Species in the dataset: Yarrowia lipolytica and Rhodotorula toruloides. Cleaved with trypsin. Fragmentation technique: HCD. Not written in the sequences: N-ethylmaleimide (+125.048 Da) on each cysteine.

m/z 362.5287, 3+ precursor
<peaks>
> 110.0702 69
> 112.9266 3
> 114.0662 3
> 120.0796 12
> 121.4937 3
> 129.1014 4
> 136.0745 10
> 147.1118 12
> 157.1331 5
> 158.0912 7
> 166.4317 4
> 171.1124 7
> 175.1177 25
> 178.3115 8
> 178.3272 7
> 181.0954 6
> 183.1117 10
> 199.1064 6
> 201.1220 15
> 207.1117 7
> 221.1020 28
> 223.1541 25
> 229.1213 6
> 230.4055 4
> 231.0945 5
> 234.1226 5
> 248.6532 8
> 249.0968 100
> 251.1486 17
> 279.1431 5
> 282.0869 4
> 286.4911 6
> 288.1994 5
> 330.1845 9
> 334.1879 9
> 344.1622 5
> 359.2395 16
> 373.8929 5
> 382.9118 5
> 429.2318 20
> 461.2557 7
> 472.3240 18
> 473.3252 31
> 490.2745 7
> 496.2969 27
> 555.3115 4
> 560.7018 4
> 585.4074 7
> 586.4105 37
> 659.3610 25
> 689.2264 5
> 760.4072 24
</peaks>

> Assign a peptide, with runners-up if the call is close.
LDPTYHALR
P(correct): 99%
Not ruled out: nothing close

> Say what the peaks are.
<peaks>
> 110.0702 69 imm(H)
> 112.9266 3 ?
> 114.0662 3 ?
> 120.0796 12 ?
> 121.4937 3 ?
> 129.1014 4 ?
> 136.0745 10 imm(Y)
> 147.1118 12 ?
> 157.1331 5 ?
> 158.0912 7 y_1-NH3
> 166.4317 4 ?
> 171.1124 7 ?
> 175.1177 25 y_1
> 178.3115 8 ?
> 178.3272 7 ?
> 181.0954 6 ?
> 183.1117 10 ?
> 199.1064 6 ?
> 201.1220 15 a_2
> 207.1117 7 ?
> 221.1020 28 ?
> 223.1541 25 ?
> 229.1213 6 b_2
> 230.4055 4 ?
> 231.0945 5 ?
> 234.1226 5 ?
> 248.6532 8 y_4^2
> 249.0968 100 ?
> 251.1486 17 ?
> 279.1431 5 ?
> 282.0869 4 ?
> 286.4911 6 y_7^3
> 288.1994 5 y_2
> 330.1845 9 y_5^2
> 334.1879 9 ?
> 344.1622 5 ?
> 359.2395 16 y_3
> 373.8929 5 ?
> 382.9118 5 ?
> 429.2318 20 y_7^2
> 461.2557 7 ?
> 472.3240 18 ?
> 473.3252 31 ?
> 490.2745 7 ?
> 496.2969 27 y_4
> 555.3115 4 ?
> 560.7018 4 ?
> 585.4074 7 ?
> 586.4105 37 ?
> 659.3610 25 y_5
> 689.2264 5 ?
> 760.4072 24 y_6
</peaks>